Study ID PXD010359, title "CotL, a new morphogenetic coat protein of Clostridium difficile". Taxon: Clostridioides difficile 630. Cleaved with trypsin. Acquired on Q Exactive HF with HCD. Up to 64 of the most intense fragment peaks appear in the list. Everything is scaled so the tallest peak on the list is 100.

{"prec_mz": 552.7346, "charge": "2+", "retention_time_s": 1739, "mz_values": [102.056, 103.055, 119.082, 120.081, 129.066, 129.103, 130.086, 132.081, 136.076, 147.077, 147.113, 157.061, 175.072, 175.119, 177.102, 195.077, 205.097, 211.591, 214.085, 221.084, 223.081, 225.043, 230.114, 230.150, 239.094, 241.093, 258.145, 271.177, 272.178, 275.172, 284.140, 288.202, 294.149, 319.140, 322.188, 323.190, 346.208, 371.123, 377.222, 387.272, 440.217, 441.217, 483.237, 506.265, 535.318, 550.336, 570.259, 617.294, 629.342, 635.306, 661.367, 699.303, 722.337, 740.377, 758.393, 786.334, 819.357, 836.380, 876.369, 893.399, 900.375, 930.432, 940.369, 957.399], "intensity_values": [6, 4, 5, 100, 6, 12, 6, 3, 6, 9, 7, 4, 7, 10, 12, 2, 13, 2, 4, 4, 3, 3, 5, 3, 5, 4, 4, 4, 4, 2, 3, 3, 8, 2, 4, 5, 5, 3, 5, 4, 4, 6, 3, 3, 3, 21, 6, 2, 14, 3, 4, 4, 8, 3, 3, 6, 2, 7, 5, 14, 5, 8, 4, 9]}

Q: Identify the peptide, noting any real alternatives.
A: FGNSEEFM(ox)K (confidence 0.99)

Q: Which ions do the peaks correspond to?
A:
- 147.113: y1
- 294.149: y2
- 441.217: y3
- 570.259: y4
- 699.303: y5
- 786.334: y6
- 900.375: y7
- 957.399: y8
- 205.097: b2
- 319.140: b3
- 129.103: y1-H2O
- 130.086: y1-NH3
- 230.150: y2-CH4SO
- 506.265: y4-CH4SO
- 635.306: y5-CH4SO
- 722.337: y6-CH4SO
- 836.380: y7-CH4SO
- 893.399: y8-CH4SO
- 177.102: a2
- 102.056: imm(E)
- 120.081: imm(F)

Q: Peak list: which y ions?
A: y1, y2, y3, y4, y5, y6, y7 and y8.

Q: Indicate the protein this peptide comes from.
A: Dipicolinate synthase subunit B (spoVFB, Q184F7), residues 51 to 59.

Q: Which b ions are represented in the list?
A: b2 and b3.